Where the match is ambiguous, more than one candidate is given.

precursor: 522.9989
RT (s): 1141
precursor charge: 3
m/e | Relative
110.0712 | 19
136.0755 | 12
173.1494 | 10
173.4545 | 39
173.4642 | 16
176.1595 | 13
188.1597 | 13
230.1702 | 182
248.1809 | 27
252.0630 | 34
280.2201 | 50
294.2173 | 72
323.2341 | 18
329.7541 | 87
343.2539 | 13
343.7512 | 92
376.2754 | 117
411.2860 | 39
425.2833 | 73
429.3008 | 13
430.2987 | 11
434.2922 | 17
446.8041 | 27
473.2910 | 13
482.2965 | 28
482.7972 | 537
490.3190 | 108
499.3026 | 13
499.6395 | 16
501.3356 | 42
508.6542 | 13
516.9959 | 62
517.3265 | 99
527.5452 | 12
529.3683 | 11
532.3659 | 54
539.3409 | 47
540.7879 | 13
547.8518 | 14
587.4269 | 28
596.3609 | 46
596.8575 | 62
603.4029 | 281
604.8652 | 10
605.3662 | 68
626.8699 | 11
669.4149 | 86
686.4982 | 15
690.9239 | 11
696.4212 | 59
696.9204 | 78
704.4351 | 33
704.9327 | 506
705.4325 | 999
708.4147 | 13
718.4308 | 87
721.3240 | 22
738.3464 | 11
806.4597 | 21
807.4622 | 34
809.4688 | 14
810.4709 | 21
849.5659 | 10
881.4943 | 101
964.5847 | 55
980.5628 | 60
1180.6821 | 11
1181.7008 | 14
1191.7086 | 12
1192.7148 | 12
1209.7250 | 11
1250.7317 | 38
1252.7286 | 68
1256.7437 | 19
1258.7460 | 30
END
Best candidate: (+229.16)-K(+229.16)VYDLNK(+229.16)
Assignment confidence: 99%
Elemental formula: C64[13C]12H126N13[15N]3O18
Mass error: -0.1 ppm
Share of listed intensity explained: 43%
Backbone bonds with an ion: 6 of 6
Organism: Homo sapiens
Precursor neutral mass: 1565.975 Da
Residues the ladder does not order: none
Annotated peaks: 482.7972 b4 2+; 603.4029 y3; 230.1702 tag ion; 376.2754 y1; 490.3190 y2; 881.4943 y5; 517.3265 p-NH3 3+; 343.7512 b2 2+; 718.4308 y4; 425.2833 b3 2+; 294.2173 b1 2+; 596.8575 b6 2+ M+1; 516.9959 p-H2O 3+; 980.5628 y6; 964.5847 b4; 539.3409 b5 2+; 596.3609 b6 2+; 587.4269 b1; 686.4982 b2; 473.2910 y2-NH3; 1192.7148 b6 M+1; 136.0755 imm(Y); 1191.7086 b6; 849.5659 b3

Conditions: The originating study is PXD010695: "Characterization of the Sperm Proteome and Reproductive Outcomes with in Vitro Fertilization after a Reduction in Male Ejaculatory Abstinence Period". Species: Homo sapiens. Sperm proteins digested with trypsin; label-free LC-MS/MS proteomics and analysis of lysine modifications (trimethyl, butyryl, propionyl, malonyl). Enzyme: trypsin. The fragmentation method was HCD, and the measurements were made on Orbitrap Fusion.